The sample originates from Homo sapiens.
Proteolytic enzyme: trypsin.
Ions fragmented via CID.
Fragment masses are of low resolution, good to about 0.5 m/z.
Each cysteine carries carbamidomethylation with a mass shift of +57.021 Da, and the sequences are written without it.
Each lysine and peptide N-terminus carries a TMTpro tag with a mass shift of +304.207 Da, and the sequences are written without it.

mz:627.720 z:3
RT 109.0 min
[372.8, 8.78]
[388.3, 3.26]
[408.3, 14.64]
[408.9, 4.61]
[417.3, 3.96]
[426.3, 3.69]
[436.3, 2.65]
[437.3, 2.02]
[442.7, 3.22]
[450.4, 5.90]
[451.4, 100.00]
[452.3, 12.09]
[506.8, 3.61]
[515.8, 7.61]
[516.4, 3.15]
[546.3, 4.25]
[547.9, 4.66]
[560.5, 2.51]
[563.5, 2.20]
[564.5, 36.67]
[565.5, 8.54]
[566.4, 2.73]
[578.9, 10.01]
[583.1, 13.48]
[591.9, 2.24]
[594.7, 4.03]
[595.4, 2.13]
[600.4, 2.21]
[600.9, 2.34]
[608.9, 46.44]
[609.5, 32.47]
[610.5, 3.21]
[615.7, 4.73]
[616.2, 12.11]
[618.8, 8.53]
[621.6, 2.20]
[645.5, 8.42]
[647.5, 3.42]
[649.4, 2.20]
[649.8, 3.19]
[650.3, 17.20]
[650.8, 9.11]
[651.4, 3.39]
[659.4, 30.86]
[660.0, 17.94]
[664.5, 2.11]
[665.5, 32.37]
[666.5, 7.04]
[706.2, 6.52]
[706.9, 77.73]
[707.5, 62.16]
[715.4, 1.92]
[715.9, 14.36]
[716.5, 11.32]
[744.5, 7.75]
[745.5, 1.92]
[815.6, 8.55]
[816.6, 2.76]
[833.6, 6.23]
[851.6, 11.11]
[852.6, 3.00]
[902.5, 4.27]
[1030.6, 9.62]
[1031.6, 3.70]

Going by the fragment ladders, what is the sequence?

Precursor (3+) at m/z 627.720: neutral mass 1880.138 Da.

Starting from water plus a proton (19.018), the y series reads from the C-terminus:
y1 451.4: +432.4 = K(+304.21)
y2 564.5: +113.1 = L/I
y3 665.5: +101.0 = T
y4 851.6: +186.1 = W
From: last y ion; to: whole peptide (MH+); difference: 1029.5 = a gap (residues unknown)

b series, N-terminal residue first, counted from a proton (1.007):
b2 546.3: +545.3 = a gap that could be L/I + Q, after taking off the terminal +304.21
b3 645.5: +99.2 = V
b4 744.5: +99.0 = V
b5 815.6: +71.1 = A
b6 902.5: +86.9 = S
b7 1030.6: +128.1 = Q

Together the steps give [545.3]VVASQWTLK, with each open stretch written as its mass. L is written for L/I.

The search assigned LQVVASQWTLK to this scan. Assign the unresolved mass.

The gap of 545.3 is [TMTpro]-LQ, calculated 545.350.
The whole peptide comes to 1880.138 Da, against 1880.138 measured.

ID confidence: 99%
What each peak is:
* 372.8 = b4²⁺
* 408.3 = b5²⁺
* 451.4 = y1
* 452.3 = y1 isotope
* 515.8 = b7²⁺
* 546.3 = b2
* 564.5 = y2
* 565.5 = y2 isotope
* 608.9 = b8²⁺
* 618.8 = y8²⁺
* 645.5 = b3
* 647.5 = y3-H2O
* 650.3 = b9-H2O²⁺
* 659.4 = b9²⁺
* 665.5 = y3
* 666.5 = y3 isotope
* 706.9 = b10-H2O²⁺
* 715.9 = b10²⁺
* 744.5 = b4
* 745.5 = b4 isotope
* 815.6 = b5
* 816.6 = b5 isotope
* 833.6 = y4-H2O
* 851.6 = y4
* 852.6 = y4 isotope
* 902.5 = b6
* 1030.6 = b7
* 1031.6 = b7 isotope